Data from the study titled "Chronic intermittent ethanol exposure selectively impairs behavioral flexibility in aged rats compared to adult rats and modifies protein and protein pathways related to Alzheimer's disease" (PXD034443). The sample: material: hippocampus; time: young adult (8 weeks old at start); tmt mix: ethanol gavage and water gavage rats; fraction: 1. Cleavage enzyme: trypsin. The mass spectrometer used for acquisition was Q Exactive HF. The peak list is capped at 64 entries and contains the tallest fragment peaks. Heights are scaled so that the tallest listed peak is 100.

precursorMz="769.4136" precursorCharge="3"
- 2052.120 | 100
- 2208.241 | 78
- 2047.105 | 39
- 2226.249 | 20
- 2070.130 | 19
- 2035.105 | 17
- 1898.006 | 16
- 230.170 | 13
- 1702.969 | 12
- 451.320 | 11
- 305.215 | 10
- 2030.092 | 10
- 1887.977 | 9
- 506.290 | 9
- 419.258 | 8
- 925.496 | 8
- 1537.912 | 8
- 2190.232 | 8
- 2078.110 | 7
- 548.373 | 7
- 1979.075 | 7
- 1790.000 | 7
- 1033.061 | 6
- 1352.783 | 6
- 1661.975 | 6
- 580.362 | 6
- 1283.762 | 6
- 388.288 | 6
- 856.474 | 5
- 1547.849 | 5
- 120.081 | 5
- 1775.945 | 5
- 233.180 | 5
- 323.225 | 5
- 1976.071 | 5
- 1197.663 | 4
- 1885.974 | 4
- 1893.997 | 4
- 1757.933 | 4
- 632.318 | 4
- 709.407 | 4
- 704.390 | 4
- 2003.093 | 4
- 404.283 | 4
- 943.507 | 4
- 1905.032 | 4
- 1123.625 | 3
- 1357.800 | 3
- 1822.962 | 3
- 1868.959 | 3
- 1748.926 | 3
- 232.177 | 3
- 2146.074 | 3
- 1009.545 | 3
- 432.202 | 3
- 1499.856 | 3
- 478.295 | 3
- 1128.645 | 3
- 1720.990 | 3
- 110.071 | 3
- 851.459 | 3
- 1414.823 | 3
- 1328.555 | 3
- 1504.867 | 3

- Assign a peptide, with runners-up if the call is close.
  - (tmtpro)-NSPTFK(tmtpro)S(ph)FEEK(tmtpro) (0.99)

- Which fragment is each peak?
  120.081 -> imm F; 305.215 -> tag ion; 419.258 -> b1; 451.320 -> y1; 478.295 -> a2; 506.290 -> b2; 580.362 -> y2; 704.390 -> b4; 709.407 -> y3; 851.459 -> b5; 856.474 -> y4; 925.496 -> y5-H3PO4; 1283.762 -> b6; 1352.783 -> b7-H3PO4; 1357.800 -> y6-H3PO4; 1499.856 -> b8-H3PO4; 1504.867 -> y7-H3PO4; 1702.969 -> y9-H3PO4; 1757.933 -> b10-H3PO4; 1790.000 -> y10-H3PO4; 1887.977 -> y10